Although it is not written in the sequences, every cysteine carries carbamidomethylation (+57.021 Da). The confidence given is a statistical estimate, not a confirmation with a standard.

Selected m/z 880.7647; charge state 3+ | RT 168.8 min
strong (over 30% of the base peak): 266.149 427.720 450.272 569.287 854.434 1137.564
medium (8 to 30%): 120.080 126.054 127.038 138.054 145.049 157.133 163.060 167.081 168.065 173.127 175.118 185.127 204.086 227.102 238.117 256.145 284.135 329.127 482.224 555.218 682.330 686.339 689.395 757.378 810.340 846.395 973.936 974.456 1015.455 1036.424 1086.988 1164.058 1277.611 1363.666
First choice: ALPSVPEPSAPCAPEPWPAGEEPVR [90%]
Elemental formula: C118H178N30O37S; Theoretical neutral mass: 2639.2690 Da; Precursor error: +1.2 ppm; From protein: E3 ubiquitin-protein ligase TRIM47 (TRIM47, Q96LD4); Residues whose order the peaks leave open: A1-L2, P3-V5, P6-E7, P8-A10, P11-A13, P14-E15, P16-W17, G20-V24
Ion assignments: 157.13: a2 | 175.12: y1 | 185.13: b2 | 227.10: PE internal | 256.15: PW-CO internal | 284.14: PW internal | 329.13: APC internal | 427.72: y8 2+ | 450.27: b5-H2O | 482.22: PEPSA internal | 555.22: PCAPE internal | 569.29: y10 2+ | 682.33: y12 2+ | 686.34: y6 | 757.38: y7 | 846.40: y15 2+ | 854.43: y8 | 973.94: y18 2+ | 1086.99: y20 2+ | 1137.56: y10 | 1277.61: b13 | 1363.67: y12

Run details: Taxon: Homo sapiens. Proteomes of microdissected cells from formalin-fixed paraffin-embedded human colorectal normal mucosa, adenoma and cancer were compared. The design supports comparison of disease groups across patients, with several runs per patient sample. Experimental condition: material: colorectal tissue, microdissected cells (FFPE); clinical group: cancer. Fragmented by HCD.